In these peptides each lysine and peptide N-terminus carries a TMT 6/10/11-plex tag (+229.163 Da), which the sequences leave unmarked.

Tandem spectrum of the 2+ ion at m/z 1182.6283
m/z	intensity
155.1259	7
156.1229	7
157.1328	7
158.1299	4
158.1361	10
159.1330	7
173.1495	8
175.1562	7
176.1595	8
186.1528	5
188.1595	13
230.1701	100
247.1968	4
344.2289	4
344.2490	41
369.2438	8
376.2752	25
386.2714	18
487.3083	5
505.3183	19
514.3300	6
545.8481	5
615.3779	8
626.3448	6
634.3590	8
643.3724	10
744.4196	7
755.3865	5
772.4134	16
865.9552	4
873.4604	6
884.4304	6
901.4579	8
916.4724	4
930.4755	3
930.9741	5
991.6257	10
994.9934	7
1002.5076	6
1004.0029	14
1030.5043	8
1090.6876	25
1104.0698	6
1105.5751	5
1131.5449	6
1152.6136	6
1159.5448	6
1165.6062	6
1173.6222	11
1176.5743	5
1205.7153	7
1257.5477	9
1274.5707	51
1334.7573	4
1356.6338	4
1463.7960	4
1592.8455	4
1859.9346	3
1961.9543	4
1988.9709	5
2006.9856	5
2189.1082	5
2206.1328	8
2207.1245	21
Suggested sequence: RQEEEEEDVKEEK [very high, 99%]
Mods: only the fixed ones | Mass error: -0.2 ppm | Backbone bonds with an ion: 12 of 12 | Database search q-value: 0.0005 | Protein: Cupin type-1 domain-containing protein (KIW84_032049, A0A9D4XTC5) | Position in protein: 351-363 | Observed mass: 2363.242 Da | Stretches of unproven order: none
Explained peaks: 230.1701: whole tag | 1274.5707: b(8) | 376.2752: y(1) | 1090.6876: y(5) | 505.3183: y(2) | 386.2714: b(1) | 772.4134: b(4) | 1173.6222: precursor-H2O^2 | 643.3724: b(3) | 991.6257: y(4) | 1257.5477: b(8)-NH3 | 901.4579: b(5) | 615.3779: a(3) | 634.3590: y(3) | 1030.5043: b(6) | 1205.7153: y(6) | 994.9934: b(12)^2 | 744.4196: a(4) | 873.4604: a(5) | 1002.5076: a(6) | 1131.5449: a(7) | 884.4304: b(5)-NH3 | 514.3300: b(2) | 626.3448: b(3)-NH3 | 1159.5448: b(7) | 755.3865: b(4)-NH3 | 1988.9709: b(12) | 487.3083: y(2)-H2O | 930.9741: b(11)^2 M+1 | 1334.7573: y(7) | 865.9552: b(10)^2 | 1463.7960: y(8) | 1592.8455: y(9) | 1961.9543: y(12)-NH3 | 930.4755: b(11)^2 | 1859.9346: b(11)

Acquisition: Organism of origin: Lathyrus oleraceus subsp. oleraceus. The sample: material: seed protein isolate. Digestion enzyme: trypsin. Instrument = Q Exactive; fragmentation = HCD.